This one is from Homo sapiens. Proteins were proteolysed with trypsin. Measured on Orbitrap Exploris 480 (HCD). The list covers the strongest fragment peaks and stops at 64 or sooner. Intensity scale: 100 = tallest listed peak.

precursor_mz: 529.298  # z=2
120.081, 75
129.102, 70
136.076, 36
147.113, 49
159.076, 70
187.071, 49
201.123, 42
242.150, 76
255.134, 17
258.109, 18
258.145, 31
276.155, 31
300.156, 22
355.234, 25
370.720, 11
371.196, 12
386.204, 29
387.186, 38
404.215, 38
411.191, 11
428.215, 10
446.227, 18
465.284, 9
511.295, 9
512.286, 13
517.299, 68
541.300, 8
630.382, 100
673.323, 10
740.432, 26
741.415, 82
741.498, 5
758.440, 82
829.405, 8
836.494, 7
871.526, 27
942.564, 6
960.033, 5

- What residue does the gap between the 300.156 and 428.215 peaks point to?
  With a residue mass of 128.059, glutamine (Q) matches the gap of 128.059.

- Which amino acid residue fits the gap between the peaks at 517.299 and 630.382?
  Observed difference: 113.083. Matching residue: leucine or isoleucine (L/I). Residue mass: 113.084.

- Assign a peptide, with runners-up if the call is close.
  - N[Deamidated]AIQLLQEK 98%

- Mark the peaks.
  y5+ (630.382) | y6-NH3+ (741.415) | y6+ (758.440) | internal IQ (242.150) | a2+ (159.076) | y1-H2O+ (129.102) | y4+ (517.299) | y1+ (147.113) | b2+ (187.071) | y3-NH3+ (387.186) | y3+ (404.215) | y2+ (276.155) | y2-H2O+ (258.145) | y3-H2O+ (386.204) | y7+ (871.526) | y6-H2O+ (740.432) | internal IQL (355.234) | b3+ (300.156) | internal QE (258.109) | internal LQE (371.196) | b4-NH3+ (411.191) | y6-H2O++ (370.720) | b4+ (428.215) | b5+ (541.300) | y8+ (942.564)

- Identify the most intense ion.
  At m/z 630.382 the ion is y5+, which denotes the last 5 residues (LLQEK), charge 1+.